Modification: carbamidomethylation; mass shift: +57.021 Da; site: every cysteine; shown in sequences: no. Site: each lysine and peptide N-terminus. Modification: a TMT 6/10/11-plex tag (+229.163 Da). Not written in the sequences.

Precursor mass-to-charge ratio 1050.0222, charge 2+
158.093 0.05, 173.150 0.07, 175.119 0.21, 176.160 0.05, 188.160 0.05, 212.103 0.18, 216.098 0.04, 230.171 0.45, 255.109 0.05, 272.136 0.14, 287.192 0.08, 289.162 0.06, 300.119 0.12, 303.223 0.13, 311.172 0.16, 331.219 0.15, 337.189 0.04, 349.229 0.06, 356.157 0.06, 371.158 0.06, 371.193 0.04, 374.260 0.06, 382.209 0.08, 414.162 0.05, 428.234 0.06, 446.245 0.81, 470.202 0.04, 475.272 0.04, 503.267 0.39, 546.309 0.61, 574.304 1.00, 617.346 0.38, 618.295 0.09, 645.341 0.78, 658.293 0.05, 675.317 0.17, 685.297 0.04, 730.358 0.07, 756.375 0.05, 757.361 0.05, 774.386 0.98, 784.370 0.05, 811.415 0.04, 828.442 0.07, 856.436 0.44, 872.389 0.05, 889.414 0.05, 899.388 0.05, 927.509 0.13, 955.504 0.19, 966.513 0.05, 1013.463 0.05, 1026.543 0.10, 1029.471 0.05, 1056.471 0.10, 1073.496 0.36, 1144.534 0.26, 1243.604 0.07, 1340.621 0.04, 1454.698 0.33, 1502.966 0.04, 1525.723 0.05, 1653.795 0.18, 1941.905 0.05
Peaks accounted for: 175.119 is y1; 289.162 is y2; 618.295 is y7; 675.317 is y8; 774.386 is y9; 889.414 is y10; 1073.496 is y12; 1144.534 is y13; 1243.604 is y14; 1454.698 is y16; 1653.795 is y19; 331.219 is b1; 446.245 is b2; 503.267 is b3; 574.304 is b4; 645.341 is b5; 856.436 is b7; 955.504 is b8; 1026.543 is b9; 158.093 is y1-17; 272.136 is y2-17; 658.293 is y8-17; 756.375 is y9-18; 757.361 is y9-17; 872.389 is y10-17; 1056.471 is y12-17; 1340.621 is y15-17; 428.234 is b2-18; 303.223 is a1; 475.272 is a3; 546.309 is a4; 617.346 is a5; 828.442 is a7; 927.509 is a8; 212.103 is internal PN; 216.098 is internal TN; 300.119 is internal PSD; 311.172 is internal PNV; 371.158 is internal APSD; 382.209 is internal APNV; 230.171 is cleaved tag
Best match: TDGAAPNVAPSDVGGGGGTNR [0.99]
Modified residues: only the fixed ones
Precursor error: +2.7 ppm
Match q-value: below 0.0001
Taxon: Mus musculus
Measured neutral mass: 2098.030 Da

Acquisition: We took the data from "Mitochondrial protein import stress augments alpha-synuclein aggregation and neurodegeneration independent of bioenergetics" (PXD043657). Source species: Mus musculus. Protease for the digest: trypsin. What were the spectra measured on? Orbitrap Fusion Lumos.